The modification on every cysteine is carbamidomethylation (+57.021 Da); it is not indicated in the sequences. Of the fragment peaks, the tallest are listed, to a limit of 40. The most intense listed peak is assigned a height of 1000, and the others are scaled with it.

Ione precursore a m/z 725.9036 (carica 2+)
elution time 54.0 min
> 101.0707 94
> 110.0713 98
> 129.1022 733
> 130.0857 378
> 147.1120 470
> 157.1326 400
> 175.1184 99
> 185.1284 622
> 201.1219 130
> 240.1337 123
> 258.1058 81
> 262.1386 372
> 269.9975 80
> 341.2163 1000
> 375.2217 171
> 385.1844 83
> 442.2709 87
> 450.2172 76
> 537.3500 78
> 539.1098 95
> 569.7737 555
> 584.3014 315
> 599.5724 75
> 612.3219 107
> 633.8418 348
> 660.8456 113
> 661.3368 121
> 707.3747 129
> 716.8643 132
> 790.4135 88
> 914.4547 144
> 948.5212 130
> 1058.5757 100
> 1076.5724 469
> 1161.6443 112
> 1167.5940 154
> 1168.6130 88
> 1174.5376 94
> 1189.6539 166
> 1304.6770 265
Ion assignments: y1 +K 147.1120 | y2 +D 262.1386 | y3 +L 375.2217 | y9 914.4547 | y11 +PR 1167.5940 | y11(2+) 584.3014 | y12(2+) +V 633.8418 | b2 +AI 185.1284 | b5 +VPR 537.3500 | b10 948.5212 | b11 +Q 1076.5724 | b12 +L 1189.6539 | b13 +D 1304.6770 | y1-H2O 129.1022 | y1-NH3 130.0857 | b11-H2O 1058.5757 | a2 157.1326 | Q immonium 101.0707
Best hit: AIVPRPEGGAQLDK, 99%
Modifications: none | Theoretical neutral mass: 1449.7940 Da | Explained intensity: 60% | Backbone bonds with an ion: 7 of 13 | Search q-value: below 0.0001 | Source protein: Rho GTPase-activating protein 10 (Arhgap10, Q6Y5D8) | Organism: Mus musculus | Precursor neutral mass: 1449.793 Da

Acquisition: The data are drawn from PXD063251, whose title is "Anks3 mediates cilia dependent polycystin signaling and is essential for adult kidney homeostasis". The sample was sourced from Mus musculus. Sample details: strain: Pkd1 flox/flox; Pax8rtTA; TetOCre; material: primary kidney cell culture; extract: anti-Anks3 immunoprecipitate, 75 kDa gel band. Proteins were proteolysed with trypsin. The data come from Q Exactive Plus.